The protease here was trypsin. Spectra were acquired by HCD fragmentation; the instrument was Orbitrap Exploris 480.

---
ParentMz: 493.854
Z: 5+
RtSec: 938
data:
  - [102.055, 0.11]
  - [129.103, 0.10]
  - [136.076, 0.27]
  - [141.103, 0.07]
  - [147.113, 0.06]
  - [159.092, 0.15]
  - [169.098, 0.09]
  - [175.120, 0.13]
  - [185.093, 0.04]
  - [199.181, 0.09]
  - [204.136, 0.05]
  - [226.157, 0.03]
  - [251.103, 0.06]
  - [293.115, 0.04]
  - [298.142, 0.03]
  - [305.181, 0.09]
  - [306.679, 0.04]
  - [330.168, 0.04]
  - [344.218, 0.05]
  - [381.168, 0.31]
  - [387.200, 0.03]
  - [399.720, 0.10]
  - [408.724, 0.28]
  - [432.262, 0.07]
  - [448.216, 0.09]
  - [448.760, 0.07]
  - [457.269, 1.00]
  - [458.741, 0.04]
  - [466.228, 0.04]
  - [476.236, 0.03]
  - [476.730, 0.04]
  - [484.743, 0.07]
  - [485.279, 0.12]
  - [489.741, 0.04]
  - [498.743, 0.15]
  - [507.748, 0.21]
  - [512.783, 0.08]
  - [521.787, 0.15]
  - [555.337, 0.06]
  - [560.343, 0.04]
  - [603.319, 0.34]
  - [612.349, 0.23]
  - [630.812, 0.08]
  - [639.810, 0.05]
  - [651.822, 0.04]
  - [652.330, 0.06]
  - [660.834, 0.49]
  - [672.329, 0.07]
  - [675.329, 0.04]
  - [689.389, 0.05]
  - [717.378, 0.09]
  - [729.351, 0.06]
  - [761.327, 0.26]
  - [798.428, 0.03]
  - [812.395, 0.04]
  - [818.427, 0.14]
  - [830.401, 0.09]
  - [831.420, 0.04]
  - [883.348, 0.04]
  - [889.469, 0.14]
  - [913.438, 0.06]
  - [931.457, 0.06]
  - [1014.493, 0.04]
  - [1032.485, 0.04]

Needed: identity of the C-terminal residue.
Arginine, i.e. R.

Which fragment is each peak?
y1 175.120 | y5^2 344.218 | y7^2 457.269 | y7^3 305.181 | y8^2 521.787 | y9^2 603.319 | y10^2 660.834 | y11^2 717.378 | y13^2 818.427 | b6 672.329 | b7 729.351 | b8 830.401 | b9 931.457 | b9^2 466.228 | b10 1032.485 | b12^2 630.812 | y8-H2O^2 512.783 | y10-H2O^2 651.822 | y10-NH3^2 652.330 | b8-H2O 812.395 | b9-H2O 913.438 | b10-H2O 1014.493 | b10-H2O^2 507.748 | YE internal 293.115 | TLD internal 330.168 | immonium E 102.055 | immonium Y 136.076

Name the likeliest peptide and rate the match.
1. LGRSEEGTTTLDYEPEEVKRR - 0.99